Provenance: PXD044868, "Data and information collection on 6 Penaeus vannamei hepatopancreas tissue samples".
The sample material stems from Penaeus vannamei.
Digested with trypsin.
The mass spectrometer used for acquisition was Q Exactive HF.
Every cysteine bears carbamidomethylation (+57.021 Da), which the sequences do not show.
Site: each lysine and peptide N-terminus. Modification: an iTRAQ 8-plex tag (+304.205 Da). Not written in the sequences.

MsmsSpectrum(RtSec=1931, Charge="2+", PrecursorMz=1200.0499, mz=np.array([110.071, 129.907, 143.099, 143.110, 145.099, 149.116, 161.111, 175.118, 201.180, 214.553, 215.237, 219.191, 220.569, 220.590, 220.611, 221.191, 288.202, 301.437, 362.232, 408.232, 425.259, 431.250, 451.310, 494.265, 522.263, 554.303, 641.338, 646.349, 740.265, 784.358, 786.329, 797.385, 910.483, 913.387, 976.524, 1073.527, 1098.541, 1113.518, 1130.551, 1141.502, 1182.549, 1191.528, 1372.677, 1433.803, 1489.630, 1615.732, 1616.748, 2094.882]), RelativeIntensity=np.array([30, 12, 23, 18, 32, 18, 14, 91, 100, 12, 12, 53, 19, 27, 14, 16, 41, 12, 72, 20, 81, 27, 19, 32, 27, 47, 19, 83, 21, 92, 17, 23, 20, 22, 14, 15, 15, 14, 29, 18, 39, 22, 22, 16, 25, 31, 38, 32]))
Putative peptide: GCFDENNQGYINEEHLR
Certainty: secure
Mods: only the fixed ones; Molecular formula: C94[13C]7H151N30[15N]O35S; Calculated mass: 2398.0915 Da; Precursor mass error: -2.6 ppm; Intensity explained: 56%; Bond coverage: 13 of 16; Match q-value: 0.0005; Protein: Putative myosin regulatory light chain 2 smooth muscle (C7M84_016912, A0A423SLL0); Observed mass: 2398.085 Da; Specificity: one end was not made by the enzyme; Order not shown by the fragments: F3-D4, N12-E13
Peak labels: 175.118 -> y1 | 288.202 -> y2 | 425.259 -> y3 | 554.303 -> y4 | 797.385 -> y6 | 910.483 -> y7 | 1073.527 -> y8 | 1130.551 -> y9 | 1615.732 -> y13 | 362.232 -> b1 | 522.263 -> b2 | 784.358 -> b4 | 913.387 -> b5 | 1141.502 -> b7 | 1489.630 -> b10 | 408.232 -> y3-NH3 | 1113.518 -> y9-NH3 | 2094.882 -> b15-NH3 | 494.265 -> a2 | 641.338 -> a3 | 1191.528 -> prec-NH3^2+ | 110.071 -> immonium H | 1616.748 -> y13 isotope